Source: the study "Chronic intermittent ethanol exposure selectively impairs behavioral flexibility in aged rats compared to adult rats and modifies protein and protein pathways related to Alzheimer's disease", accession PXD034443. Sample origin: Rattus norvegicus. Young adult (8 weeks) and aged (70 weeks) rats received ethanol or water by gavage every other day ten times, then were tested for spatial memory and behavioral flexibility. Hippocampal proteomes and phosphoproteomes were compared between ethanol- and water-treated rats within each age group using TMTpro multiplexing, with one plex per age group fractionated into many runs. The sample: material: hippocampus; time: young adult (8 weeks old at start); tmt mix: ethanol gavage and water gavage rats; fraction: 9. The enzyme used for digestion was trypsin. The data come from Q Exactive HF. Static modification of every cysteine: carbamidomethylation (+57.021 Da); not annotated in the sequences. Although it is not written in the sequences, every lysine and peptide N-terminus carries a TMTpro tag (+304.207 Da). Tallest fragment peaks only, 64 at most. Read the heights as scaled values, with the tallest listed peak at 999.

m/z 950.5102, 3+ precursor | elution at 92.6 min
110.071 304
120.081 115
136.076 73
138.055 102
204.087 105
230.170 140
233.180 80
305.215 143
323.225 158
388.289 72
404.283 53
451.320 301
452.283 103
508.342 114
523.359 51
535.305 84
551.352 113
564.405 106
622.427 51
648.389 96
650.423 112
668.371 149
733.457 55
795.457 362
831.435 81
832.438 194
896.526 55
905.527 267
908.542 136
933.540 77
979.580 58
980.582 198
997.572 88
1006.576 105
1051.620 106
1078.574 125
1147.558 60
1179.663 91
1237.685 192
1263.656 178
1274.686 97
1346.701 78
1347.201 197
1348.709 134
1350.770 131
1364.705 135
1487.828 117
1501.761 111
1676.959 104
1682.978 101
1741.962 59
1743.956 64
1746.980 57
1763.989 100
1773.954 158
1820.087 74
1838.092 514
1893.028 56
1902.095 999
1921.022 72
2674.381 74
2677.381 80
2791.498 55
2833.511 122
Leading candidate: TELFIAAEGIHTGQFVYCGK (prob. 99%)
PTMs: only the fixed ones | Elemental formula: C118[13C]14H203N27[15N]4O36S | Precursor mass error: +0.3 ppm | Share of listed intensity explained: 24% | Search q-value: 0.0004 | Neutral mass: 2848.509 Da | Residues whose order the peaks leave open: T1-E2, A7-E8, G9-V16
Matched peaks: b4 = 795.46, immonium H = 110.07, y1 = 451.32, y3 = 668.37, whole tag = 305.22, b5 = 908.54, immonium F = 120.08, y2 = 508.34, b3 = 648.39, b8 = 1179.66, b2 = 535.31, y4 = 831.44, immonium Y = 136.08, b6 = 979.58